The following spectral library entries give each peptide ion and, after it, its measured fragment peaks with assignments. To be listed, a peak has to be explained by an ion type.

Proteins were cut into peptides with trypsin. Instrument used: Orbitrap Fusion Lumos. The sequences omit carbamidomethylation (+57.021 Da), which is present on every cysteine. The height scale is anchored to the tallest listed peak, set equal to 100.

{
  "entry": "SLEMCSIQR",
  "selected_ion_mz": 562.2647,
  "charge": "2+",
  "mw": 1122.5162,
  "peakList": [[923.4054, 97.2, "y7"], [794.3629, 67.1, "y6"], [663.3226, 57.8, "y5"], [646.2960, 2.6, "y5-NH3"], [503.2927, 27.0, "y4"], [486.2663, 1.7, "y4-NH3"], [416.2610, 5.6, "y3"], [397.6881, 1.7, "y6 2+"], [330.1650, 16.4, "b3"], [312.1541, 1.8, "b3-H2O"], [303.1762, 10.1, "y2"], [286.1503, 3.7, "y2-NH3"], [261.0899, 2.1, "int. EM"], [243.1337, 2.9, "int. LE"], [243.0811, 1.8, "int. EM-H2O"], [233.0933, 4.3, "int. EM-CO"], [215.1394, 2.3, "int. LE-CO"], [201.1231, 36.9, "b2"], [175.1186, 11.5, "y1"], [173.1282, 100.0, "a2"], [133.0431, 5.8, "immonium C(cam)"], [102.0547, 2.8, "immonium E"], [101.0706, 2.7, "immonium Q"]]
}
Confidence: confident

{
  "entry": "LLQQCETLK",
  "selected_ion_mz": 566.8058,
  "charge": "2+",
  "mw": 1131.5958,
  "peakList": [[1019.5127, 22.6, "y8"], [1002.4851, 4.8, "y8-NH3"], [906.4294, 89.8, "y7"], [889.4044, 74.9, "y7-NH3"], [888.4208, 71.4, "y7-H2O"], [778.3729, 41.0, "y6"], [761.3505, 25.2, "y6-NH3"], [760.3596, 11.6, "y6-H2O"], [650.3168, 42.8, "y5"], [510.2630, 3.7, "y8 2+"], [490.2861, 13.8, "y4"], [472.2765, 3.6, "y4-H2O"], [453.7200, 4.4, "y7 2+"], [391.1255, 6.6, "int. CET"], [373.1164, 4.9, "int. CET-H2O"], [361.2448, 18.0, "y3"], [355.2332, 4.5, "b3"], [290.0807, 3.5, "int. CE"], [260.1968, 11.3, "y2"], [257.1228, 5.2, "int. QQ"], [242.1491, 10.6, "int. LQ"], [227.1748, 23.3, "b2"], [199.1800, 100.0, "a2"], [147.1125, 21.2, "y1"], [130.0859, 8.7, "y1-NH3"], [129.1020, 10.3, "y1-H2O"], [101.0707, 22.0, "immonium Q"]]
}
Confidence: confident

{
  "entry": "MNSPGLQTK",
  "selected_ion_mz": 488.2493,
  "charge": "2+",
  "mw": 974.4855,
  "peakList": [[844.4538, 22.5, "y8"], [827.4222, 11.2, "y8-NH3"], [826.4387, 6.1, "y8-H2O"], [730.4083, 50.6, "y7"], [712.3959, 19.1, "y7-H2O"], [643.3760, 100.0, "y6"], [625.3618, 8.9, "y6-H2O"], [546.3229, 25.7, "y5"], [497.2709, 2.8, "int. PGLQT"], [396.2227, 10.2, "int. PGLQ"], [376.2185, 7.6, "y3"], [365.7076, 2.3, "y7 2+"], [359.1931, 8.3, "y3-NH3"], [358.2076, 6.4, "y3-H2O"], [355.1958, 2.4, "int. SPGL"], [333.1223, 11.7, "b3"], [316.0953, 6.8, "b3-NH3"], [315.1134, 2.2, "b3-H2O"], [268.1658, 4.6, "int. PGL"], [248.1604, 8.8, "y2"], [246.0904, 37.1, "b2"], [242.1483, 1.8, "int. LQ"], [242.1129, 2.4, "int. SPG"], [229.0636, 15.8, "b2-NH3"], [224.1030, 3.2, "int. SPG-H2O"], [218.0953, 3.3, "a2"], [202.0824, 6.5, "int. NS"], [185.0918, 2.3, "int. SP"], [174.0867, 2.6, "int. NS-CO"], [157.0965, 2.1, "int. SP-CO"], [155.0810, 2.1, "int. PG"], [147.1124, 5.0, "y1"], [130.0861, 2.9, "y1-NH3"], [129.1019, 6.7, "y1-H2O"], [104.0527, 40.1, "immonium M"]]
}
Confidence: confident

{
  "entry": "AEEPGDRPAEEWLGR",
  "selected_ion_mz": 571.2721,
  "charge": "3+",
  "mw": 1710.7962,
  "peakList": [[1640.7646, 2.4, "y14"], [1622.7560, 2.0, "y14-H2O"], [1511.7214, 16.8, "y13"], [1493.7100, 9.2, "y13-H2O"], [1382.6787, 100.0, "y12"], [1365.6555, 6.3, "y12-NH3"], [1285.6274, 11.2, "y11"], [1267.6111, 1.3, "y11-H2O"], [1228.6068, 1.6, "y10"], [1113.5793, 8.3, "y9"], [957.4767, 6.0, "y8"], [852.3815, 2.5, "b8"], [834.3737, 1.2, "b8-H2O"], [789.3884, 1.0, "y6"], [660.3464, 3.0, "y5"], [531.3031, 4.7, "y4"], [426.2076, 1.7, "int. PGDR"], [345.2242, 2.5, "y3"], [330.1283, 1.6, "b3"], [259.0923, 1.1, "int. EE"], [232.1399, 2.0, "y2"], [201.0868, 14.4, "b2"], [175.1187, 1.6, "y1"], [173.0919, 13.5, "a2"], [159.0914, 2.0, "immonium W"], [155.0813, 3.2, "int. PG"], [102.0549, 3.5, "immonium E"]]
}
Confidence: confident

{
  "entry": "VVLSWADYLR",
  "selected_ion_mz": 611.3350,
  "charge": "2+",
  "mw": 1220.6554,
  "peakList": [[1122.5964, 9.0, "y9"], [1023.5235, 100.0, "y8"], [1005.5143, 6.6, "y8-H2O"], [910.4403, 93.0, "y7"], [892.4225, 4.8, "y7-H2O"], [823.4086, 43.0, "y6"], [806.3837, 6.8, "y6-NH3"], [637.3300, 31.6, "y5"], [566.2914, 10.7, "y4"], [451.2660, 23.0, "y3"], [312.2277, 4.6, "b3"], [300.1902, 1.6, "int. VLS"], [282.1797, 1.4, "int. VLS-H2O"], [274.1189, 3.4, "int. SW"], [271.1763, 1.9, "y2-NH3"], [246.1244, 2.6, "int. SW-CO"], [213.1592, 1.8, "int. VL"], [201.1240, 7.0, "int. LS"], [199.1438, 48.8, "b2"], [185.1648, 4.4, "int. VL-CO"], [175.1187, 10.9, "y1"], [173.1279, 4.0, "int. LS-CO"], [171.1490, 65.1, "a2"], [159.0912, 8.9, "immonium W"], [158.0922, 1.1, "y1-NH3"], [136.0753, 4.1, "immonium Y"]]
}
Confidence: confident